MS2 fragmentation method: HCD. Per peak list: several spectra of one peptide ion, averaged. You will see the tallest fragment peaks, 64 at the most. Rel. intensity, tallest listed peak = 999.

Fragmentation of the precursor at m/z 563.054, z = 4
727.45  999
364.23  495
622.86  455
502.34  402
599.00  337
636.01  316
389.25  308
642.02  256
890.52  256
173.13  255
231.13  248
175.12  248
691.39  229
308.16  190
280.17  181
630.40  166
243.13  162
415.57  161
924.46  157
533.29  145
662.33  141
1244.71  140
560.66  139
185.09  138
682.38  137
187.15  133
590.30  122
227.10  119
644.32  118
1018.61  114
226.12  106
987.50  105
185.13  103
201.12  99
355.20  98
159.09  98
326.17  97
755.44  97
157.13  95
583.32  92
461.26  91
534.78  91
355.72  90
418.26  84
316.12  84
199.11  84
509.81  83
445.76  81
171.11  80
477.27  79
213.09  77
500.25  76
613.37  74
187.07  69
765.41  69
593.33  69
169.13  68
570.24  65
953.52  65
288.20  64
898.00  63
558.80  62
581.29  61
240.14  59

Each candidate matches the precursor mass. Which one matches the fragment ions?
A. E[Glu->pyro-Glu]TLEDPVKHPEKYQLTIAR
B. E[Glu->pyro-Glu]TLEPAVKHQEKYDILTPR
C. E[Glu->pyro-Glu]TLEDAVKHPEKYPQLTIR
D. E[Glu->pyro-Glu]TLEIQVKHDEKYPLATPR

(C)
Matching the b and y ions to the spectrum gives 8 for A, 7 for B, 24 for C and 6 for D.

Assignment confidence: 99%
Peak identities: 171.11 internal AV, 175.12 y1, 185.09 a2, 187.07 internal DA, 199.11 internal PE-CO, 213.09 b2, 226.12 internal PQ, 227.10 internal PE, 243.13 internal LE, 288.20 y2, 308.16 b3-H2O, 316.12 internal EDA, 326.17 b3, 355.20 internal PEK, 355.72 y6-NH3++, 364.23 y6++, 389.25 y3, 415.57 y10+++, 445.76 y7++, 461.26 y11+++, 502.34 y4, 509.81 y8++, 558.80 prec-NH3++++, 560.66 y14+++, 570.24 b5, 599.00 y15+++, 613.37 y5-NH3, 622.86 y10++, 630.40 y5, 642.02 y16+++, 682.38 y11-H2O++, 691.39 y11++, 727.45 y6, 755.44 y12++, 890.52 y7, 898.00 y15++, 953.52 y16-H2O++, 987.50 b9-H2O, 1018.61 y8, 1244.71 y10